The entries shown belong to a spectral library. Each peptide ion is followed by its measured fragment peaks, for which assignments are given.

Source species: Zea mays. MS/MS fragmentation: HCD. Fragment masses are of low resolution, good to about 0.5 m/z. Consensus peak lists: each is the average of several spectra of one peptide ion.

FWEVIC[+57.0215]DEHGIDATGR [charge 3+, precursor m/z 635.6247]
175.15 (999) [y1]
782.48 (750)
672.56 (648) [y12^2]
615.97 (643) [y11^2]
306.22 (626) [a2]
689.48 (593) [y7]
786.60 (532) [y14^2]
334.24 (515) [b2]
837.54 (483) [b14^2]
722.14 (472) [y13^2]
404.31 (448) [y4]
136.06 (434)
826.48 (396) [y8]
777.62 (388)
1230.58 (320) [y11]
187.21 (250)
519.33 (235) [y5]
223.18 (235)
159.13 (229) [W immonium]
201.14 (213)
1070.57 (210) [y10]
391.80 (210)
790.51 (208)
147.17 (202)
677.47 (197)
690.47 (196) [y7 isotope]
588.40 (193)
955.56 (193) [y9]
1020.61 (192)
685.48 (191)
463.29 (186) [b3]
316.21 (180) [b2-H2O or y3-NH3]
517.39 (179)
405.20 (178)
827.46 (175) [y8 isotope]
229.17 (168)
742.51 (168) [b12-H2O^2]
133.63 (165)
183.17 (159)
413.88 (155) [y8^2]
200.16 (153)
847.71 (148)
1231.59 (142) [y11 isotope]
735.49 (142)
185.22 (141)
249.13 (138)
1047.65 (136)
709.48 (127)
919.60 (124)
138.03 (114)
307.20 (114)
732.67 (114)
549.44 (113)
673.43 (110)
632.42 (107) [y6]
129.46 (107)
607.47 (105)
1071.53 (105) [y10 isotope]
276.12 (104)
992.60 (104)
170.17 (103)
879.72 (99) [y15^2]
289.19 (97)
627.39 (97)
How sure: 0.99